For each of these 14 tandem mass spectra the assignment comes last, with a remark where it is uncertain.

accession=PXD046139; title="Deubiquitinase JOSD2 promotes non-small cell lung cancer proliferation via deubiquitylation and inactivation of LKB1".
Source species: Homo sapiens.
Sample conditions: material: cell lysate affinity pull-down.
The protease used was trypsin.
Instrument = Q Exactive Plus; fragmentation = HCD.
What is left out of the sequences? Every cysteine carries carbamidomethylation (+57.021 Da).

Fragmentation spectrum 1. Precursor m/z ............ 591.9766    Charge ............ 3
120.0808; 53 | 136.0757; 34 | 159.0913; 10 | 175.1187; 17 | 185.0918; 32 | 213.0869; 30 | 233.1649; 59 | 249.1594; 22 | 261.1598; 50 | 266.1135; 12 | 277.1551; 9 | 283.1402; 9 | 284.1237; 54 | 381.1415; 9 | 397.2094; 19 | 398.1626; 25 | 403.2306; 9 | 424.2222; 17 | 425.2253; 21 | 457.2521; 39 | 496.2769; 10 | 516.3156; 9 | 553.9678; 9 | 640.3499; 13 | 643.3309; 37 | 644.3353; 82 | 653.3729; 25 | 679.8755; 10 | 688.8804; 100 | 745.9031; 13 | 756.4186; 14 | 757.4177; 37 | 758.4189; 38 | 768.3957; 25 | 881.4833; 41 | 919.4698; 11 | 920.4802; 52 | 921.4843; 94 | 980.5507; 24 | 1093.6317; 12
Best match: DPANPGELVLDHIVER
Estimated probability: 99%
PTMs: none; Elemental formula: C77H124N22O26; Error: +1.3 ppm; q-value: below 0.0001; Measured neutral mass: 1772.908 Da
Identified fragments: 175.1187 (y1), 403.2306 (y3), 516.3156 (y4), 653.3729 (y5), 768.3957 (y6), 881.4833 (y7), 980.5507 (y8), 1093.6317 (y9), 640.3499 (y11^2), 688.8804 (y12^2), 745.9031 (y13^2), 213.0869 (b2), 284.1237 (b3), 398.1626 (b4), 679.8755 (y12-H2O^2), 266.1135 (b3-H2O), 381.1415 (b4-NH3), 185.0918 (a2), 283.1402 (internal-PAN), 397.2094 (internal-PGEL), 496.2769 (internal-PGELV)

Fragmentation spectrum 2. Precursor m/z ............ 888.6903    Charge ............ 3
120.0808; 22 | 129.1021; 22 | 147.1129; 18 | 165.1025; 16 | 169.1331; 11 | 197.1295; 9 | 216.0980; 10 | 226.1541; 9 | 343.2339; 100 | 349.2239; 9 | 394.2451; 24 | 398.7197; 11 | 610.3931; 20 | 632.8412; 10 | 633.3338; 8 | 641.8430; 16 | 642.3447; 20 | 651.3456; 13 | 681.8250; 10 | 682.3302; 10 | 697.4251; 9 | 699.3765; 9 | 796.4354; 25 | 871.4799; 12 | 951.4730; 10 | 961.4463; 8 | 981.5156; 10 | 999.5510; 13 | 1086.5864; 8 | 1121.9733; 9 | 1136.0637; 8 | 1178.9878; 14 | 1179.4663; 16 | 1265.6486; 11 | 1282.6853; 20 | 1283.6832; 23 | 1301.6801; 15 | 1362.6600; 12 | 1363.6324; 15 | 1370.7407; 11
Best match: FCDCCYCEFFGHNAPPAAPTSR
Estimated probability: 60%
Measured neutral mass: 2663.049 Da
Identified fragments: 699.3765 (y7), 796.4354 (y8), 398.7197 (y8^2), 981.5156 (y10), 961.4463 (y17^2), 1178.9878 (y20^2), 120.0808 (immonium F)

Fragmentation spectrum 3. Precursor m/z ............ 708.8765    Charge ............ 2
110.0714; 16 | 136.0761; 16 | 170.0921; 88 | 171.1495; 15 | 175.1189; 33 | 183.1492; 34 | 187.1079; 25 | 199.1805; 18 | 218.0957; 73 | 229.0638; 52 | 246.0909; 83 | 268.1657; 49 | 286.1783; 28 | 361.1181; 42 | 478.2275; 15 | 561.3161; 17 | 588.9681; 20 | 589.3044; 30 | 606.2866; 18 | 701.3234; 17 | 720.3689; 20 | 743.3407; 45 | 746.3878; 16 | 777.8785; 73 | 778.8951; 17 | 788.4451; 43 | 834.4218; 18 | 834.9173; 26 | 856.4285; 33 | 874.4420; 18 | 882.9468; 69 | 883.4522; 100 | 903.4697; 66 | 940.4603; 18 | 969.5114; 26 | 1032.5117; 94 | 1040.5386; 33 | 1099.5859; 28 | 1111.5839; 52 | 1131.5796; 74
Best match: VSVVEDGGLSWLR
Estimated probability: 99%
PTMs: none; Elemental formula: C63H101N17O20; Error: -1.7 ppm; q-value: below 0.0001; Measured neutral mass: 1415.738 Da
Identified fragments: 175.1189 (y1), 561.3161 (y4), 788.4451 (y7), 903.4697 (y8), 1032.5117 (y9), 1131.5796 (y10), 187.1079 (b2), 286.1783 (b3), 268.1657 (b3-H2O)

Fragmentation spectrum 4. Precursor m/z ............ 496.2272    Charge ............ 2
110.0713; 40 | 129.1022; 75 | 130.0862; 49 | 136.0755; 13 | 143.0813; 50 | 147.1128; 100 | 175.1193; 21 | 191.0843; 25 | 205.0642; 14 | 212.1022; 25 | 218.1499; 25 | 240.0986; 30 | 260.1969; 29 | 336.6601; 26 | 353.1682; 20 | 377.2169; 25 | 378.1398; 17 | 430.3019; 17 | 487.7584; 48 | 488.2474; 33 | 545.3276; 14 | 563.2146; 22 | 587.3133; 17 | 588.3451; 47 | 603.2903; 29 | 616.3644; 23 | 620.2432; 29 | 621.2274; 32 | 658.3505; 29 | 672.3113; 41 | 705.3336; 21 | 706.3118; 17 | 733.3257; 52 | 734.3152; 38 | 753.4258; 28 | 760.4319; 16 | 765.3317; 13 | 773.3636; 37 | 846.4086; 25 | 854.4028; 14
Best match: M(+15.99)GEASDLPR
Estimated probability: 90%
PTMs: oxidation on M1; Elemental formula: C39H66N12O16S; Error: -4.2 ppm; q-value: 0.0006; Measured neutral mass: 990.440 Da
Identified fragments: 175.1193 (y1), 587.3133 (y5), 658.3505 (y6), 205.0642 (b2)

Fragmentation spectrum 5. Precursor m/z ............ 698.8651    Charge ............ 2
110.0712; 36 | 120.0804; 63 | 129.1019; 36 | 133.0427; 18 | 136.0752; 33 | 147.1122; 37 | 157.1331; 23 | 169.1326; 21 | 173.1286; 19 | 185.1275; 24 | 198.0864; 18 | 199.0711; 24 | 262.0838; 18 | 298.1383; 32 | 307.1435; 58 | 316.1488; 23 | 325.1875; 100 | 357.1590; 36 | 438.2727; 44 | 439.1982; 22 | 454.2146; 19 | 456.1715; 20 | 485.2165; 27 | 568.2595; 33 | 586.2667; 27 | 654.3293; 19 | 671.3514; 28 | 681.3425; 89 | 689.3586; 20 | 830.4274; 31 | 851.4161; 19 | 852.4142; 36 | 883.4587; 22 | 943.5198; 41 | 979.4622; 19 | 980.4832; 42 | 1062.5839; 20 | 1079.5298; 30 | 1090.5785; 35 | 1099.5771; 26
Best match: RPMNAFLLFCK
Estimated probability: 90%
PTMs: only the fixed ones; Elemental formula: C64H101N17O14S2; Error: +0.1 ppm; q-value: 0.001; Measured neutral mass: 1395.716 Da
Identified fragments: 147.1122 (y1), 307.1435 (y2), 454.2146 (y3), 830.4274 (b7), 943.5198 (b8), 1090.5785 (b9), 129.1019 (y1-H2O), 1062.5839 (a9), 120.0804 (immonium F), 133.0427 (immonium C(cam))

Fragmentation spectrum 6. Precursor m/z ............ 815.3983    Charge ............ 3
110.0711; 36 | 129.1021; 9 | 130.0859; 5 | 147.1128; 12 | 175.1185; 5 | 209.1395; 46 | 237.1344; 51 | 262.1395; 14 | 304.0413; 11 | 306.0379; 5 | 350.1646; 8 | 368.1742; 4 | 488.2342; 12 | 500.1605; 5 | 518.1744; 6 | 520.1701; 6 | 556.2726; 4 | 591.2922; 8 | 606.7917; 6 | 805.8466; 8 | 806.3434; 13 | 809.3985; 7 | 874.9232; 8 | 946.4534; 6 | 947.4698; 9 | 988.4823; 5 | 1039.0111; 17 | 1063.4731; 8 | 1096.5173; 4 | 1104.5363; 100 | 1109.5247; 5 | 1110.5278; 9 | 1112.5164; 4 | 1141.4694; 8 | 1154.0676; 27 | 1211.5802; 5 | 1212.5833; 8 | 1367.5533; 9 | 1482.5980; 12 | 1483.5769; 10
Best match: HMVTHKPGTDQHQMLTQGAGNR
Estimated probability: 90%
PTMs: none; Elemental formula: C100H162N36O32S2; Error: +5.5 ppm; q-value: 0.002; Measured neutral mass: 2443.173 Da
Identified fragments: 175.1185 (y1), 947.4698 (y9), 1212.5833 (y11), 606.7917 (y11^2), 988.4823 (y18^2), 1039.0111 (y19^2), 1154.0676 (y21^2), 368.1742 (b3), 1104.5363 (b10), 350.1646 (b3-H2O), 809.3985 (precursor-H2O^3), 110.0711 (immonium H)

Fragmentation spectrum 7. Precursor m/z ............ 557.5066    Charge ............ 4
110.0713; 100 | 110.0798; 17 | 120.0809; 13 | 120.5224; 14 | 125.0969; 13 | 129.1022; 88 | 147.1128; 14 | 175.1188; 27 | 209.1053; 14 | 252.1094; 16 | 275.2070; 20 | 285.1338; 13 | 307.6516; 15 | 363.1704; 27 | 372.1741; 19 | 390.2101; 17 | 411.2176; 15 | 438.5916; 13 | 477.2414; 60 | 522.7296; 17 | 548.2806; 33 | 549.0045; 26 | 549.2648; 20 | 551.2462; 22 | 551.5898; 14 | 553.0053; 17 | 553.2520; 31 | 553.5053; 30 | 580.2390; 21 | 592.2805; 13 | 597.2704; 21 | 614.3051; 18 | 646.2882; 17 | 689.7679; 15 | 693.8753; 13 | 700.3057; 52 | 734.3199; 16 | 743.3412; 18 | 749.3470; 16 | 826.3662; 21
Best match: KYFHHNQLDWDEHSSAGR
Estimated probability: 99%
PTMs: none; Elemental formula: C98H135N31O30; Error: -0.8 ppm; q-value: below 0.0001; Measured neutral mass: 2225.997 Da
Identified fragments: 175.1188 (y1), 390.2101 (y4), 477.2414 (y5), 614.3051 (y6), 307.6516 (y6^2), 743.3412 (y7), 372.1741 (y7^2), 522.7296 (y9^2), 580.2390 (y10^2), 826.3662 (y14^2), 551.2462 (y14^3), 700.3057 (y17^3), 592.2805 (b9^2), 597.2704 (y6-NH3), 363.1704 (y7-H2O^2), 734.3199 (b11-NH3^2), 553.0053 (precursor-H2O^4), 553.2520 (precursor-NH3^4), 252.1094 (internal-HN), 285.1338 (internal-FH), 110.0713 (immonium H), 120.0809 (immonium F), 553.5053 (precursor-NH3^4 13C)

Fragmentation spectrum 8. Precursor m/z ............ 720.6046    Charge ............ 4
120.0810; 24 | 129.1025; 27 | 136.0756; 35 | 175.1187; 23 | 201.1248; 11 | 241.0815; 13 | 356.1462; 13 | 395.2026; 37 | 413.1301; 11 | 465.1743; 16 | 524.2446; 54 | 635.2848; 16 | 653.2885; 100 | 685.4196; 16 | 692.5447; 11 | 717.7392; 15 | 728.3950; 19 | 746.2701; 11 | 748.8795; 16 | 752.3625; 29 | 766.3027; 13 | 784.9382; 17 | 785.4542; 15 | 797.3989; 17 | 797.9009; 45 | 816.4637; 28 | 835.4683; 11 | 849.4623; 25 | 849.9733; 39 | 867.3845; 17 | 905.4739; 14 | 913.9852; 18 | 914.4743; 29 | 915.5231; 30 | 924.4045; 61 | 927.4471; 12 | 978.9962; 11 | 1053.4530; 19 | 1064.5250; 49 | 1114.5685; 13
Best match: KLTLTQMVGKPEELEEEGDVEEGYR
Estimated probability: 99%
PTMs: none; Elemental formula: C123H199N31O46S; Error: -0.5 ppm; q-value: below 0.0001; Measured neutral mass: 2878.389 Da
Identified fragments: 175.1187 (y1), 395.2026 (y3), 524.2446 (y4), 653.2885 (y5), 752.3625 (y6), 867.3845 (y7), 924.4045 (y8), 1053.4530 (y9), 685.4196 (b6), 816.4637 (b7), 915.5231 (b8), 728.3950 (b13^2), 784.9382 (b14^2), 849.4623 (b15^2), 913.9852 (b16^2), 1064.5250 (b19^2), 635.2848 (y5-H2O), 905.4739 (b16-NH3^2), 356.1462 (internal-PEE), 136.0756 (immonium Y)

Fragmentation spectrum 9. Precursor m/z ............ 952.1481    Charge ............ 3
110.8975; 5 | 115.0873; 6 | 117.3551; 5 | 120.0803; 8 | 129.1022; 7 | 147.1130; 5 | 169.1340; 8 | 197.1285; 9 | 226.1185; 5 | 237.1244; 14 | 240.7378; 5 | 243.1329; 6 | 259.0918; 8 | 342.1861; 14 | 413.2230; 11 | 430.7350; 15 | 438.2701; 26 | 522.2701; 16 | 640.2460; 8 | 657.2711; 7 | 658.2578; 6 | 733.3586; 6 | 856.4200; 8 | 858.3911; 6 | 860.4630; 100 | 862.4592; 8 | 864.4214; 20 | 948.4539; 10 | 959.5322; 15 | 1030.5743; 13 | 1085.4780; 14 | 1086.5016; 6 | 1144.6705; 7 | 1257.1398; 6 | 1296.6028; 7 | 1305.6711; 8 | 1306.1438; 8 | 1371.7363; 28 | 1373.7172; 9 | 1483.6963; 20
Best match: KEPEEAGQDTPSTLPMLAVPQIPSYR
Estimated probability: 60%
Measured neutral mass: 2853.422 Da
Identified fragments: 522.2701 (y4), 860.4630 (y7), 430.7350 (y7^2), 959.5322 (y8), 1030.5743 (y9), 1371.7363 (y12), 1085.4780 (b10), 1483.6963 (b14), 948.4539 (b18^2), 169.1340 (internal-VP-CO), 197.1285 (internal-VP), 226.1185 (internal-PQ), 259.0918 (internal-EE), 342.1861 (internal-LPM), 413.2230 (internal-PMLA), 438.2701 (internal-VPQI)

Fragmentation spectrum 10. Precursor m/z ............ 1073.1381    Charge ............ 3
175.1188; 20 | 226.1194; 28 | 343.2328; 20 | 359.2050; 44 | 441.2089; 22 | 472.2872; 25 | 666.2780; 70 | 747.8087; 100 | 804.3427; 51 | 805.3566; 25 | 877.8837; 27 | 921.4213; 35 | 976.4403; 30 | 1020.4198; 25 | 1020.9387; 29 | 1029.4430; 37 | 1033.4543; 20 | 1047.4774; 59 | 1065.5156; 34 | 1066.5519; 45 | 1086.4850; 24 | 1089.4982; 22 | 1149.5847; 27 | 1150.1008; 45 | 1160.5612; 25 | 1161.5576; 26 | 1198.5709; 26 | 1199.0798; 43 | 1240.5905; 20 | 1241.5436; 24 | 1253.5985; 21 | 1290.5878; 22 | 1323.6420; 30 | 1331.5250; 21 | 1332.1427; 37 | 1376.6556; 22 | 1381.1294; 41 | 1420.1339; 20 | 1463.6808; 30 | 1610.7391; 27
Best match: RTDSTHSSNESEYIFSSEIAEMEDIPSR
Estimated probability: 90%
PTMs: none; Elemental formula: C133H205N37O54S; Error: -7.1 ppm; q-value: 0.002; Measured neutral mass: 3216.392 Da
Identified fragments: 175.1188 (y1), 359.2050 (y3), 472.2872 (y4), 976.4403 (y8), 1047.4774 (y9), 1160.5612 (y10), 1463.6808 (y13), 1610.7391 (y14), 666.2780 (b12^2), 747.8087 (b13^2), 804.3427 (b14^2), 877.8837 (b15^2), 1029.4430 (b18^2), 1161.5576 (y10 13C)

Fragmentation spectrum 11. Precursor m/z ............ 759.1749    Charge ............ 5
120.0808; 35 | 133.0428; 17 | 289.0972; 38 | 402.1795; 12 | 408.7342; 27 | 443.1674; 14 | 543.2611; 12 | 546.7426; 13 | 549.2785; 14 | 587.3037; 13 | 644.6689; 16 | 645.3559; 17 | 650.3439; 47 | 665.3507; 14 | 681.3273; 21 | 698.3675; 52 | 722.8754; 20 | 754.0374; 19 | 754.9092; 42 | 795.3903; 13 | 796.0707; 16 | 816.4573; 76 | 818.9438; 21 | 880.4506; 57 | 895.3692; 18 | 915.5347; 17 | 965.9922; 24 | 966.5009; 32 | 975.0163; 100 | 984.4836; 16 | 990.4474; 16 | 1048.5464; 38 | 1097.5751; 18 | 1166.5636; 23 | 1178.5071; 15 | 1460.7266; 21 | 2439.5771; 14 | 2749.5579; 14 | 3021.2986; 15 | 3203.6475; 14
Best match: EMAQYASNITSVLCQFPSQQIANILDSHAATLNR
Estimated probability: 90%
PTMs: only the fixed ones; Elemental formula: C162H259N47O54S2; Error: -0.7 ppm; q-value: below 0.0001; Measured neutral mass: 3790.838 Da
Identified fragments: 645.3559 (y6), 984.4836 (y9), 1097.5751 (y10), 549.2785 (y10^2), 698.3675 (y13^2), 754.9092 (y14^2), 818.9438 (y15^2), 975.0163 (y18^2), 650.3439 (y18^3), 1048.5464 (y19^2), 795.3903 (y21^3), 966.5009 (y26^3), 895.3692 (b8), 965.9922 (y18-H2O^2), 443.1674 (b4-NH3), 990.4474 (b9-H2O), 1178.5071 (b11-H2O), 289.0972 (internal-CQ), 402.1795 (internal-LCQ), 120.0808 (immonium F), 133.0428 (immonium C(cam))

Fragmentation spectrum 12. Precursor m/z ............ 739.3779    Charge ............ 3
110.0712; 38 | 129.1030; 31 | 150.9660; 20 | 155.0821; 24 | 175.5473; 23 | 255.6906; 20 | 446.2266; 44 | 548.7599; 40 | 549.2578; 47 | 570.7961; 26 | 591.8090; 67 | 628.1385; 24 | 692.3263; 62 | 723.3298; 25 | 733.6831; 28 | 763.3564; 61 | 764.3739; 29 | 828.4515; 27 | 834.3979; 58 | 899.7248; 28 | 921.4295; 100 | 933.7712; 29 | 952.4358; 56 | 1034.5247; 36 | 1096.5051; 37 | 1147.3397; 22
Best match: KDRVEISPEQLSAASTEAER
Estimated probability: 90%
PTMs: none; Elemental formula: C91H154N28O36; Error: +1.7 ppm; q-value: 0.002; Measured neutral mass: 2215.112 Da
Identified fragments: 692.3263 (y6), 763.3564 (y7), 834.3979 (y8), 921.4295 (y9), 1034.5247 (y10), 828.4515 (b7), 591.8090 (b10^2)

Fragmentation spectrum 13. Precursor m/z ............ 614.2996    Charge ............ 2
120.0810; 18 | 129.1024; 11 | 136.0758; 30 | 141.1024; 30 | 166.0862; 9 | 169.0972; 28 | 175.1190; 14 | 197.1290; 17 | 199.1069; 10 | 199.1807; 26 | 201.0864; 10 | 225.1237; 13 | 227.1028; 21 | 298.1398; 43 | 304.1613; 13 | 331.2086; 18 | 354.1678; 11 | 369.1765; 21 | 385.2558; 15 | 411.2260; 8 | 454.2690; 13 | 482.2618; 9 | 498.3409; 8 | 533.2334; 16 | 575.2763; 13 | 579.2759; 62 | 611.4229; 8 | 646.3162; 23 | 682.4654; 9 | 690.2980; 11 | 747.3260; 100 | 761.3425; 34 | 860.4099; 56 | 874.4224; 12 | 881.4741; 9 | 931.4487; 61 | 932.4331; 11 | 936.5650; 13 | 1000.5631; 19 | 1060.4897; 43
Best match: (-17.03)-QLELDLNDER
Estimated probability: 90%
PTMs: cyclisation to pyroglutamate on the N-terminus; Elemental formula: C51H82N14O21; Error: +5.5 ppm; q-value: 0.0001; Measured neutral mass: 1226.585 Da
Identified fragments: 175.1190 (y1), 304.1613 (y2), 533.2334 (y4), 646.3162 (y5), 761.3425 (y6), 874.4224 (y7), 225.1237 (b2), 354.1678 (b3), 197.1290 (a2)

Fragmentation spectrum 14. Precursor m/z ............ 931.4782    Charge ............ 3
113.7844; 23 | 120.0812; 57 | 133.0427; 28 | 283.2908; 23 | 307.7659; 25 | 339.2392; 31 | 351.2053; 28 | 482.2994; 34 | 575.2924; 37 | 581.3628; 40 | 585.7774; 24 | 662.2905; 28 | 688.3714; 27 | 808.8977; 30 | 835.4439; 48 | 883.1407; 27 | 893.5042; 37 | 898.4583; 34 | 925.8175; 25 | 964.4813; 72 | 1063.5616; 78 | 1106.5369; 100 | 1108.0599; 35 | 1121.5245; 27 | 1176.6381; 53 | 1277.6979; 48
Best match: VPGLTLPSGAFSDCLTIVEFLHSFGK
Estimated probability: 90%
PTMs: only the fixed ones; Elemental formula: C129H198N30O37S; Error: -4.6 ppm; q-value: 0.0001; Measured neutral mass: 2791.413 Da
Identified fragments: 351.2053 (y3), 575.2924 (y5), 688.3714 (y6), 835.4439 (y7), 964.4813 (y8), 1063.5616 (y9), 1176.6381 (y10), 1277.6979 (y11), 1106.5369 (y20^2), 898.4583 (y25^3), 581.3628 (b6), 893.5042 (b10), 925.8175 (precursor-NH3^3), 482.2994 (internal-PGLTL), 120.0812 (immonium F), 133.0427 (immonium C(cam))